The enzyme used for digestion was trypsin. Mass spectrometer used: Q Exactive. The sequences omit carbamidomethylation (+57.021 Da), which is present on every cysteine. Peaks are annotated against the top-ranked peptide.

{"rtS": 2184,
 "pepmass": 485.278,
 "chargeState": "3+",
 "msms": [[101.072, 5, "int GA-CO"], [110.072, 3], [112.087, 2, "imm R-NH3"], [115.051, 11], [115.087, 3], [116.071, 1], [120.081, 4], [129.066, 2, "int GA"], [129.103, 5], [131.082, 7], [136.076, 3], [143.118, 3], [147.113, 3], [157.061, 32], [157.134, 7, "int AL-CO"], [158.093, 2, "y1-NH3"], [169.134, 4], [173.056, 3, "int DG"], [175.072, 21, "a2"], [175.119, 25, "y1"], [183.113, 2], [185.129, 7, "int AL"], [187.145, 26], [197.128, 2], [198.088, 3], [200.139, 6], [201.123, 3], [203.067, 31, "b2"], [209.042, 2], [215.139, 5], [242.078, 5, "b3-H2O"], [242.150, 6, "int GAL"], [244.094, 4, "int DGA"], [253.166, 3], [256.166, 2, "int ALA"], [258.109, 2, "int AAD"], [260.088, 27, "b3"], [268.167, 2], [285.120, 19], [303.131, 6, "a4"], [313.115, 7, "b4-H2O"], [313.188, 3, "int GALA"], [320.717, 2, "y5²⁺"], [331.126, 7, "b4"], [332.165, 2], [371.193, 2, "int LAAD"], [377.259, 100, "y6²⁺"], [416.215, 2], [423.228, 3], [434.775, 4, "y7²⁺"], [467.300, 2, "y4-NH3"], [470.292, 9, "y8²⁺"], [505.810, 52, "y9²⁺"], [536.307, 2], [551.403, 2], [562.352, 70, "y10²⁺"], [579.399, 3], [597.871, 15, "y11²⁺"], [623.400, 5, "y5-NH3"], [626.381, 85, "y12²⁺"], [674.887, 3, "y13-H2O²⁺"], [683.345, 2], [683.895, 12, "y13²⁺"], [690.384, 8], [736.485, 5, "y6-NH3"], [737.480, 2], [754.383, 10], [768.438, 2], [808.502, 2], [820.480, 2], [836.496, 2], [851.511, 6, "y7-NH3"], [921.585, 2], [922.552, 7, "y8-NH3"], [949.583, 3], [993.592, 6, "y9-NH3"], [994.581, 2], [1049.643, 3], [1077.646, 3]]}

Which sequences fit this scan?
* SDGALAADIRPLVR (0.99)

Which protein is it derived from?
Modulator of DNA gyrase family protein (DM43_2557, A0AA89CJ87, Burkholderia cepacia), residues 183 to 196 (not unique: other genes encoding it, 3).

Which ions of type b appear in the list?
b2, b3 and b4.

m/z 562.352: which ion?
The ion y10²⁺ accounts for m/z 562.352: the last 10 residues (LAADIRPLVR), charge 2+.